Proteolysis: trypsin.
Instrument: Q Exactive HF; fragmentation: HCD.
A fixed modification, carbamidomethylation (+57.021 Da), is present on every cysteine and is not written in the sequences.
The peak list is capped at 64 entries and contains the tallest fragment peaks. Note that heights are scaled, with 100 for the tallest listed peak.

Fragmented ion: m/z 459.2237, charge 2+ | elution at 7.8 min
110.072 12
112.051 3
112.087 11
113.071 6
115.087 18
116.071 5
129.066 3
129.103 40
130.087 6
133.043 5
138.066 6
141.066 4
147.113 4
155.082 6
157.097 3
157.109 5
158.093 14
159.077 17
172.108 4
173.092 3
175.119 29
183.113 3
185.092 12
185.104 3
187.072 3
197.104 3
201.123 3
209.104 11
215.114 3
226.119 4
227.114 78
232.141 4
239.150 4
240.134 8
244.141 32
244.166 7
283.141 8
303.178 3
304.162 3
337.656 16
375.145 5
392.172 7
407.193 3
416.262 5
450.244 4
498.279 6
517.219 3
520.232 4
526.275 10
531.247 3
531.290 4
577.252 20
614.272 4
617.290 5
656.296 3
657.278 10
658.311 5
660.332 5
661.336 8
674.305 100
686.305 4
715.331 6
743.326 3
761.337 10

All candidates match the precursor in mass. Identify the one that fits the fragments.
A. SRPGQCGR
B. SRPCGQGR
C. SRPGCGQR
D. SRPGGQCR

A, sequence SRPGQCGR. b and y ions matched to peaks: 11 for A, 8 for B, 8 for C and 7 for D.

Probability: 0.99
Peak labels: 112.087 is imm R-NH3; 133.043 is imm C(cam); 155.082 is int. PG; 157.109 is y1-H2O+; 158.093 is y1-NH3+; 175.119 is y1+; 215.114 is y2-NH3+; 227.114 is b2-NH3+; 232.141 is y2+; 244.141 is b2+; 283.141 is int. PGQ; 337.656 is y6++; 375.145 is y3-NH3+; 392.172 is y3+; 407.193 is y7-NH3++; 498.279 is a5+; 520.232 is y4+; 526.275 is b5+; 577.252 is y5+; 657.278 is y6-NH3+; 658.311 is a6+; 674.305 is y6+; 686.305 is b6+; 715.331 is a7+; 743.326 is b7+